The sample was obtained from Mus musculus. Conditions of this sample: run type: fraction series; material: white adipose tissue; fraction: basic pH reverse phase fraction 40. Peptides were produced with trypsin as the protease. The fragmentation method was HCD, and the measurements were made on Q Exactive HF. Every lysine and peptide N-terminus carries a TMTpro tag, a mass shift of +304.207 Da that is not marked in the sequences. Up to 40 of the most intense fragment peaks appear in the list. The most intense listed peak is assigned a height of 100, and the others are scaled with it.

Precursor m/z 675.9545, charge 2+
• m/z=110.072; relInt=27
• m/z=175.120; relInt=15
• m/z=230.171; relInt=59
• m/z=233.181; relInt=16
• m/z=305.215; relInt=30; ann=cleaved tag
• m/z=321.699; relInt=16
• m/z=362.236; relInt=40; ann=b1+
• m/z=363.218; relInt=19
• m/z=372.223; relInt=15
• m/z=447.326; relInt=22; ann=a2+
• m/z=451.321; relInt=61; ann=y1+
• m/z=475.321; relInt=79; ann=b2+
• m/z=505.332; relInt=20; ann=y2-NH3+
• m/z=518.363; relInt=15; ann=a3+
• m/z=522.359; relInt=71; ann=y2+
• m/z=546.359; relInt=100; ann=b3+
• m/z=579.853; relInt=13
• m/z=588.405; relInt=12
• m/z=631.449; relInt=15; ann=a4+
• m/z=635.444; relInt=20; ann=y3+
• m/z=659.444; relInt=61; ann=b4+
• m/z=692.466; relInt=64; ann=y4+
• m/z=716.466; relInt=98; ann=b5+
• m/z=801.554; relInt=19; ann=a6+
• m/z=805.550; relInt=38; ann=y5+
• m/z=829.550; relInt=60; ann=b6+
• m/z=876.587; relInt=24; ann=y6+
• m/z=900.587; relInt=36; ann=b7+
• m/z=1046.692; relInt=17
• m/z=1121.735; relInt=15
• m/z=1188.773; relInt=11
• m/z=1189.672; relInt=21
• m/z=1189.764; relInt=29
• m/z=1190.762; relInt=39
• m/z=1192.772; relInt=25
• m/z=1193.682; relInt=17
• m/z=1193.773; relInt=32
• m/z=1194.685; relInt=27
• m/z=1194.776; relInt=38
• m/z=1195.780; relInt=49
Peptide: GLALGIAK (99%)
Calculated monoisotopic mass: 1349.8892 Da; Backbone bonds with an ion: 7 of 7; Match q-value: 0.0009; Measured neutral mass: 1349.894 Da